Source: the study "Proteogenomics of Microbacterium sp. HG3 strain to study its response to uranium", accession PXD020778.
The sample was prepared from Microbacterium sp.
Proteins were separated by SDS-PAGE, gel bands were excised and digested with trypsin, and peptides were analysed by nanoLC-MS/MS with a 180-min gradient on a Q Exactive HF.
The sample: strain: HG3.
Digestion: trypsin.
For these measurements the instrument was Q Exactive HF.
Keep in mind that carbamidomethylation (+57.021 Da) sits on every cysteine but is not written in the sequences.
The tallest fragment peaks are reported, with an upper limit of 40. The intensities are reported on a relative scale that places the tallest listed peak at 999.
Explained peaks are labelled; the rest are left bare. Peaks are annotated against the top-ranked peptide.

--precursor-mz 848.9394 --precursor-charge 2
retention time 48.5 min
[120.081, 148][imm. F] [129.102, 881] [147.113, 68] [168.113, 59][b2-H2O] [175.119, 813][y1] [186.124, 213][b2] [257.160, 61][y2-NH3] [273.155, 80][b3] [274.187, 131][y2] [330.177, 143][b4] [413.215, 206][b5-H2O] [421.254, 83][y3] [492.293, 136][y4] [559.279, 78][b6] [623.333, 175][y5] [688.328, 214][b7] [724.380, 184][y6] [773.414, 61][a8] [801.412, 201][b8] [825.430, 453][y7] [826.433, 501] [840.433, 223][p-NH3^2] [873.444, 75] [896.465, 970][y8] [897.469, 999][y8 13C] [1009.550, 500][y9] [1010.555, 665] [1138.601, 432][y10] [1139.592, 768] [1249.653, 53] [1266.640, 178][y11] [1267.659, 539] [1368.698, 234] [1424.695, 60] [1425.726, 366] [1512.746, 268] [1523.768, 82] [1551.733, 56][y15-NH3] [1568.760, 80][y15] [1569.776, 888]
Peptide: KGSGTQEIATTMAFVR
Probability: 0.99
Lower-ranked matches: none
Elemental formula: C72H121N21O24S
Precursor mass error: +1.7 ppm
Share of listed intensity explained: 56%
Bond coverage: 15 of 15
Observed mass: 1695.864 Da